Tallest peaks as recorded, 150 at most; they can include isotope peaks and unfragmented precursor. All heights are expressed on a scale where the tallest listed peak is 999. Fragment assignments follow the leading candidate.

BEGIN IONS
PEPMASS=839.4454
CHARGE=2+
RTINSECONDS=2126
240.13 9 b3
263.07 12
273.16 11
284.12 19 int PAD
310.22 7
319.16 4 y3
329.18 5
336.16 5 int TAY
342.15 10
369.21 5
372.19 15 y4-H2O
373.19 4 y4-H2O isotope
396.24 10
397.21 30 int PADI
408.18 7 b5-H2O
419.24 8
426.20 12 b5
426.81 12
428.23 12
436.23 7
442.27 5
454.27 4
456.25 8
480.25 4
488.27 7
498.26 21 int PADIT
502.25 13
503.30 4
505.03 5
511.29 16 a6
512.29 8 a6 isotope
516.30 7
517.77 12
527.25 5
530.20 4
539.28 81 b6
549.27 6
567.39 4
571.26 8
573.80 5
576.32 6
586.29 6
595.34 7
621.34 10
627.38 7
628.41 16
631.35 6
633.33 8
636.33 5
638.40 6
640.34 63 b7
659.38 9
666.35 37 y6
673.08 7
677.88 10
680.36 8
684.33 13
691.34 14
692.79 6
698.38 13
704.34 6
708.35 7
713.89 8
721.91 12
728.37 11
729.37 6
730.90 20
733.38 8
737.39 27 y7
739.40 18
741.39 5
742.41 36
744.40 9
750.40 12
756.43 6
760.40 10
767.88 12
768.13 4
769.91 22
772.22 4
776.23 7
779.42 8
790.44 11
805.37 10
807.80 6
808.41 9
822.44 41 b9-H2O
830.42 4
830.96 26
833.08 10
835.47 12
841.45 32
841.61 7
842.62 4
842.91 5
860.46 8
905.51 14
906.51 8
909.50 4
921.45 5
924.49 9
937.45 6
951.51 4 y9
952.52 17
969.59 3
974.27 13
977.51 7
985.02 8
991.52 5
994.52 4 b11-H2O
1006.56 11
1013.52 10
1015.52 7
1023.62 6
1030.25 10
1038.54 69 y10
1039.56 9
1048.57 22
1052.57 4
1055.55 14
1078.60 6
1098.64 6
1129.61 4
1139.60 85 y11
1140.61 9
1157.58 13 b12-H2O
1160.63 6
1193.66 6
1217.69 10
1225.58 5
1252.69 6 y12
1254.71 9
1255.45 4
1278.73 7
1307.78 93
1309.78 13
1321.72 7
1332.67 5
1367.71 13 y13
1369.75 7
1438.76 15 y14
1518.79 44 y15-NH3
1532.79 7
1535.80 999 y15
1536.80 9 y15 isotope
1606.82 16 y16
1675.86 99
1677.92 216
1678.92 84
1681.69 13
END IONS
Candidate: AAPADITSITAYLADGK, 0.99
Molecular formula: C74H120N18O26
Calculated monoisotopic mass: 1676.8621 Da
Share of listed intensity explained: 52%
Backbone bonds with an ion: 11 of 16
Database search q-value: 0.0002
From protein: Uncharacterized protein (AM587_10004340, A0A0W8CW84)
Residues: 118-134
Protein's organism: Phytophthora nicotianae
Measured neutral mass: 1676.876 Da
Specificity: one end was not made by the enzyme
Order taken from the database: I9-T10, Y12-A14, D15-K17

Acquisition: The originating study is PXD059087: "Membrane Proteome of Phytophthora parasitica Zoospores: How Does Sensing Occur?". In terms of species, the sample is from Phytophthora nicotianae. Recorded for this sample: material: zoospore flagella membrane fraction; time: zoospore stage; medium: V8 liquid medium, then 2% water agar for 7 days, zoospores released in water; extract: membrane-enriched (Mem-PER), SDS-PAGE gel band in-gel tryptic digest. Digestion protease: trypsin. MS/MS acquired on timsTOF Pro.